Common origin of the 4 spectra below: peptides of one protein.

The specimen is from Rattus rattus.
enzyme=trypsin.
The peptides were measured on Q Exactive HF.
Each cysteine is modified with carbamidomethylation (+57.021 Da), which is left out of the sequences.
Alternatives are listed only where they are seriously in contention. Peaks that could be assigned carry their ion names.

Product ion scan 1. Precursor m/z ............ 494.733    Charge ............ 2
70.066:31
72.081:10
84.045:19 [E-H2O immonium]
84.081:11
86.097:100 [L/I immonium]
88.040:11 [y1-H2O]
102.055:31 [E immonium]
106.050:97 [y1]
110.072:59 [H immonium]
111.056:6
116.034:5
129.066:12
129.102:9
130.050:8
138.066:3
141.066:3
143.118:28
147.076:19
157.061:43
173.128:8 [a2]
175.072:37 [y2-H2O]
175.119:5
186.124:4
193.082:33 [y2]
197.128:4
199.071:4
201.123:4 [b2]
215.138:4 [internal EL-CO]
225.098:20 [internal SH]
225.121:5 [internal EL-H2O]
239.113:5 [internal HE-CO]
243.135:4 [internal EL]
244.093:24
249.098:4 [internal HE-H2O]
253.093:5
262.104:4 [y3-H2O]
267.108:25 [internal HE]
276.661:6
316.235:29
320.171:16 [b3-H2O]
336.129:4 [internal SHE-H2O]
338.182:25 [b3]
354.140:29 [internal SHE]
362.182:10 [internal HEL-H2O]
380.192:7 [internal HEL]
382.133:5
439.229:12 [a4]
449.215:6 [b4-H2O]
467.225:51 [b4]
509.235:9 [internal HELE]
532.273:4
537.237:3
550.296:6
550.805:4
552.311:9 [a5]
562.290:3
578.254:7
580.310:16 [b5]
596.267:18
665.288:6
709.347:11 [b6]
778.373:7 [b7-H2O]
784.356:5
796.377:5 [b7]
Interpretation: ISHELESSS
Confidence: confident, 99%

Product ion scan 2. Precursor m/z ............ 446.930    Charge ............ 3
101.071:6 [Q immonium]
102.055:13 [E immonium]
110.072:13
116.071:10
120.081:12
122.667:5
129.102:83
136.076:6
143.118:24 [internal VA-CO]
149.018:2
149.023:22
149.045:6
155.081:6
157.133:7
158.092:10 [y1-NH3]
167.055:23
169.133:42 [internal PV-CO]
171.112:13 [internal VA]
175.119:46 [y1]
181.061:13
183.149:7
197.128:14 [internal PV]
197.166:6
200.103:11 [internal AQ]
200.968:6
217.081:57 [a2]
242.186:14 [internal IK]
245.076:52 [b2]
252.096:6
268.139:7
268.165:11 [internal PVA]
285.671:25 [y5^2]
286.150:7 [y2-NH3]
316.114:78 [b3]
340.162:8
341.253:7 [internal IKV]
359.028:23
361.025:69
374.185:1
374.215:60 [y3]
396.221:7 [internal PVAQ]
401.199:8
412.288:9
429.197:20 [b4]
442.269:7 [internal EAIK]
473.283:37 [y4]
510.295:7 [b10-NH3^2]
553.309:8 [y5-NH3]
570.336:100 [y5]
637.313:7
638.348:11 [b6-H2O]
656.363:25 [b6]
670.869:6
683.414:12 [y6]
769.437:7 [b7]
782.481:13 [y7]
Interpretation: DEAIKVIPVAQR
Confidence: confident, 99%

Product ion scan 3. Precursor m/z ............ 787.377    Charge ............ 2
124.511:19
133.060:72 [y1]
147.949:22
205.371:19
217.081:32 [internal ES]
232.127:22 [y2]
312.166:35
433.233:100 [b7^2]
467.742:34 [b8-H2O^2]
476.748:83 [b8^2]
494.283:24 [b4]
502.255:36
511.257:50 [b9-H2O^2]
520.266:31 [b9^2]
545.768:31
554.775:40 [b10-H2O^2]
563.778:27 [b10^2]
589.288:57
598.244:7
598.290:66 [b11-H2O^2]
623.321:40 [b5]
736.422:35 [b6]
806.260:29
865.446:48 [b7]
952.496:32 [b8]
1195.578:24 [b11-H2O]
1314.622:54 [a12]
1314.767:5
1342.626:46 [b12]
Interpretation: RISHELESSSSEVN
Confidence: confident, 99%

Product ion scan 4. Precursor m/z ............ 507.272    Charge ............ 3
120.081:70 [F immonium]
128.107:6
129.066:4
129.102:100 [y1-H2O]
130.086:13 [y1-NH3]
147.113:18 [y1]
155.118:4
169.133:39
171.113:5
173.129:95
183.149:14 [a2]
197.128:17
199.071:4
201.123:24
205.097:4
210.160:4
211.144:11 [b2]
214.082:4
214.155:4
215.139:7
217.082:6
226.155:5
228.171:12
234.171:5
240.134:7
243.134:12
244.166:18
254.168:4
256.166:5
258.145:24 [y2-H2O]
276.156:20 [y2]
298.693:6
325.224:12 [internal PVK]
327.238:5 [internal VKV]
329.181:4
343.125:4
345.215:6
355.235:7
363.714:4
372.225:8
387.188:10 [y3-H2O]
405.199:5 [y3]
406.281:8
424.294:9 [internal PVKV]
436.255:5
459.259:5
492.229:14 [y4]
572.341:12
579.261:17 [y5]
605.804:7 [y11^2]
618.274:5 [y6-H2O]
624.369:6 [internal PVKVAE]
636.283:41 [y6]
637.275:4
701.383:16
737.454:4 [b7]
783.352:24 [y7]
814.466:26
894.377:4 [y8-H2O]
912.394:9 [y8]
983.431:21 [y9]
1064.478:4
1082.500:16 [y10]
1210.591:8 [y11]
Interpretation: LPVKVAEFGSSEEK
Confidence: confident, 99%

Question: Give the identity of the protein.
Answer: Osteopontin (Spp1, P08721, Rattus norvegicus).

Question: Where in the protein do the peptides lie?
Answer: LPVKVAEFGSSEEK (17-30), DEAIKVIPVAQR (184-195), RISHELESSSSEVN (304-317), ISHELESSS (305-313).

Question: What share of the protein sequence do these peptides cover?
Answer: 40/317 residues (13%).